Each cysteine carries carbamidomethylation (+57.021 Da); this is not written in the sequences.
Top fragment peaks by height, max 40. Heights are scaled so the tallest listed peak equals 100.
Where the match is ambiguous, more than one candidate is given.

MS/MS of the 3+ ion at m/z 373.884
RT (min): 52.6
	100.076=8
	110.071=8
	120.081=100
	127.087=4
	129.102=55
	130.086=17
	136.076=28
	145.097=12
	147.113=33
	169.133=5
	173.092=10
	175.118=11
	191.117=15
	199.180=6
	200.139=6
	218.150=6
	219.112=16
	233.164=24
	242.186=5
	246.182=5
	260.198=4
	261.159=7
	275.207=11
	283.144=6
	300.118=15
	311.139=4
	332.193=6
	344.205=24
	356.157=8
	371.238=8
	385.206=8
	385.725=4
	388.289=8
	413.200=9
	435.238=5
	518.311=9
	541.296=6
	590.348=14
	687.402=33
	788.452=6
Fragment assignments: y1 +K at 147.113, y2 +K at 275.207, y3 +L at 388.289, y5 +SD at 590.348, y6 +P at 687.402, y6^2 at 344.205, y7 +T at 788.452, b2 +LF at 261.159, b3 +A at 332.193, y1-H2O at 129.102, y1-NH3 at 130.086, y7-H2O^2 at 385.725, a2 at 233.164, int AT-CO at 145.097, int AT at 173.092, int FA-CO at 191.117, int FA at 219.112, int LK at 242.186, int PSD at 300.118, int PSDL at 413.200, int PSDLK at 541.296, F immonium at 120.081
Peptide: LFATPSDLKK
Probability correct: 99%
Mods: none
Molecular formula: C52H86N12O15
Monoisotopic mass: 1118.6336 Da
Bonds covered: 7 of 9
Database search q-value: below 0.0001
Source protein: Tetratricopeptide repeat protein (HCCG_01003, A0ABN0BA97)
Location: 100-109
Protein's organism: Helicobacter cinaedi
Neutral mass: 1118.630 Da
Residues the ladder does not order: L1-F2, S6-D7

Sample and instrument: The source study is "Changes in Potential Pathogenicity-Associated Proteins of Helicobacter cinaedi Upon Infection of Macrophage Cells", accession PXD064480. Sample species: Helicobacter cinaedi CCUG 18818 = ATCC BAA-847. Experimental condition: strain: ATCC BAA-847. Digest: trypsin. Data were collected on Q Exactive HF.